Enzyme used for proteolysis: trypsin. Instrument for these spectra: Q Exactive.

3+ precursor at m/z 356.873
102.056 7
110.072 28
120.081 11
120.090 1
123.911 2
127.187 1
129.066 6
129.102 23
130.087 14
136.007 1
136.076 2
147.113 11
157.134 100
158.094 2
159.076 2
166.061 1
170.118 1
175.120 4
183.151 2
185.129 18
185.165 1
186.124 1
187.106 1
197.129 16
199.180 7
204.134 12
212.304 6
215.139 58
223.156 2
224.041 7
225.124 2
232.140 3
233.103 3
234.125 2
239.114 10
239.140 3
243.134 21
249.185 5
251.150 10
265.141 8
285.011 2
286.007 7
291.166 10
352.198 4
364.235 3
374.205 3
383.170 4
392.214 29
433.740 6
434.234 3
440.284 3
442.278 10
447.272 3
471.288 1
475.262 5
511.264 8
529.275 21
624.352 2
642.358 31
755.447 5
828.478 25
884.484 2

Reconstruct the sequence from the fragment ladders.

The neutral mass is 1067.597 Da for the 3+ precursor at m/z 356.873.

The y series is read from the C-terminus and starts from water plus a proton (19.018):
y1 147.113: +128.095 = K
y2 204.134: +57.021 = G
y3 291.166: +87.032 = S
y4 392.214: +101.048 = T
y5 529.275: +137.061 = H
y6 642.358: +113.083 = L/I
y7 755.447: +113.089 = L/I
y8 884.484: +129.037 = E
What is left from the last y ion to MH+: 184.12 = a gap, perhaps A + L/I

From these steps alone: {184.12}ELLHTSGK. L stands for leucine or isoleucine, which have the same mass.

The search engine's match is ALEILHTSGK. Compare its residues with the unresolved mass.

184.12 = AL (calculated 184.121)
Peptide mass: 1067.598 Da (calculated).

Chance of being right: 0.99
Labelled peaks:
immonium E: 102.056
immonium H: 110.072
y1-H2O: 129.102
y1-NH3: 130.087
y1: 147.113
a2: 157.134
b2: 185.129
y2-H2O: 186.124
y2-NH3: 187.106
y2: 204.134
int LE-CO: 215.139
int LH-CO: 223.156
int LE-H2O: 225.124
int HT: 239.114
int LE: 243.134
int LH: 251.150
y5 2+: 265.141
y3: 291.166
int LHT: 352.198
int ILH: 364.235
y4-H2O: 374.205
int HTSG: 383.170
y4: 392.214
y8-H2O 2+: 433.740
y8-NH3 2+: 434.234
y5-H2O: 511.264
y5: 529.275
y6-H2O: 624.352
y6: 642.358
y7: 755.447
y8: 884.484